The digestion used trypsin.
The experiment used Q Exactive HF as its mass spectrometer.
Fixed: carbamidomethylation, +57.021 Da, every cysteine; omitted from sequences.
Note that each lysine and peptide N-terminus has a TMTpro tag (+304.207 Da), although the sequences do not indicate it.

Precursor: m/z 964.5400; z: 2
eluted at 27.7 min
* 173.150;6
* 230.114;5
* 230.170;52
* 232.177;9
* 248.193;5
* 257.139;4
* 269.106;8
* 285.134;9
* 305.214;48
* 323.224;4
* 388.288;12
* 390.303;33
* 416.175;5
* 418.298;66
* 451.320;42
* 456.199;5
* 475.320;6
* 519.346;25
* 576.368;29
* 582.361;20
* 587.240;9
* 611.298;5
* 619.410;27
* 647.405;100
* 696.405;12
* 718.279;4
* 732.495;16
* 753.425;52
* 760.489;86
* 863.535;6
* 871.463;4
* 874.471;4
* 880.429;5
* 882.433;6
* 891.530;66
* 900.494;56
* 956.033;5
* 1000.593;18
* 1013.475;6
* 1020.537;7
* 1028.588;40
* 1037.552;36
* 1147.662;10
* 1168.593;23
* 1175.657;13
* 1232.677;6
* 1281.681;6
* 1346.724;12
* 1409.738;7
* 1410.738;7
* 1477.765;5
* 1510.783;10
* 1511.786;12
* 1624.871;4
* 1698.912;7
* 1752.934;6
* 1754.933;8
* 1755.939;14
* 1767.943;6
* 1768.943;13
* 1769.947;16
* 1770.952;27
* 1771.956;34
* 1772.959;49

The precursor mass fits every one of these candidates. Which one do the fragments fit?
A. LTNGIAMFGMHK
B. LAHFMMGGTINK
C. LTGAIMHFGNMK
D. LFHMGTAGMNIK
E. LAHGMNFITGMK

Option C. b and y ions that find a matching peak: 6 for A, 4 for B, 21 for C, 4 for D and 7 for E.

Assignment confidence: 99%
Marked peaks: b(4) 647.405, b(5) 760.489, b(6) 891.530, b(1) 418.298, y(5) 900.494, y(4) 753.425, cleaved tag 305.214, y(1) 451.320, b(7) 1028.588, y(6) 1037.552, a(1) 390.303, b(3) 576.368, a(4) 619.410, b(2) 519.346, y(7) 1168.593, y(2) 582.361, a(7) 1000.593, a(5) 732.495, b(8) 1175.657, y(3) 696.405, y(11) iso1 1511.786, b(10) 1346.724, y(11) 1510.783, a(8) 1147.662, internal HF 285.134, internal MH 269.106, y(10) iso1 1410.738, y(10) 1409.738, a(6) 863.535, y(8) 1281.681, b(9) 1232.677, precursor-NH3^2 956.033, b(11) 1477.765, internal HFGN 456.199, internal TGA 230.114, internal MHF 416.175, internal HF-CO 257.139